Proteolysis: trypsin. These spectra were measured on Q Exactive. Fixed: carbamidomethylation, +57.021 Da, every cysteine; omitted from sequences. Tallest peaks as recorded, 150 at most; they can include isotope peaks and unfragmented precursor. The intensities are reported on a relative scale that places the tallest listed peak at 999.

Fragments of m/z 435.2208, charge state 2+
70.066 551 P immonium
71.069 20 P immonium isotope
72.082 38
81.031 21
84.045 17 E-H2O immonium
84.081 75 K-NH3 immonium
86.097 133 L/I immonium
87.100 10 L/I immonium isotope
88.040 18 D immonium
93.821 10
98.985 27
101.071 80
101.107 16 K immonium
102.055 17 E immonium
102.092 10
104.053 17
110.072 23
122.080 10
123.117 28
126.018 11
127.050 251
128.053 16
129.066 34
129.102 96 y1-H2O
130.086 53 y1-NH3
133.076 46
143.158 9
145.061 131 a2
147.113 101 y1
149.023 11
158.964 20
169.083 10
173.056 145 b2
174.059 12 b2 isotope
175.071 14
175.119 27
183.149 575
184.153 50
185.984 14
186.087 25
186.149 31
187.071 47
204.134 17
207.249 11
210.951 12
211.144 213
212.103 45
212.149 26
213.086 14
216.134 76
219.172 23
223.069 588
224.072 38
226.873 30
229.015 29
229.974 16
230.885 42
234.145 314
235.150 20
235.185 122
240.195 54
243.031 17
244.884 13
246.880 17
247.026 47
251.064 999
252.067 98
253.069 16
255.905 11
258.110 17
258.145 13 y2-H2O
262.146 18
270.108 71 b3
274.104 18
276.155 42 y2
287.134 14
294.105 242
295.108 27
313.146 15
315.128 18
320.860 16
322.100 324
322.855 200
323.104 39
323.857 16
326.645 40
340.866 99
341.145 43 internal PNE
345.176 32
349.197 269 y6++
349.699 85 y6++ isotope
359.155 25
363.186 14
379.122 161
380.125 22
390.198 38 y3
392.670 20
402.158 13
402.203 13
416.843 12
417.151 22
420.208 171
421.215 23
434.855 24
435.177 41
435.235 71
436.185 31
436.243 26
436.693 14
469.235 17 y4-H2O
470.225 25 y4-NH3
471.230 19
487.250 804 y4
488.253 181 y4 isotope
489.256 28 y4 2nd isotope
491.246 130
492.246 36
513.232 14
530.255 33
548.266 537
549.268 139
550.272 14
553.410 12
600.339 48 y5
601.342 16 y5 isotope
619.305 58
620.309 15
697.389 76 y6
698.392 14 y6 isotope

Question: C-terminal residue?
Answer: Lysine, K.

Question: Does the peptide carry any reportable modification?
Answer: Nope.

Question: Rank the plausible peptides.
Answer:
1. GDPIPNEK [99%]

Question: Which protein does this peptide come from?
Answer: Murinoglobulin-1 (Mug1, P28665), residues 366 to 373; number of other genes with the same peptide: 1.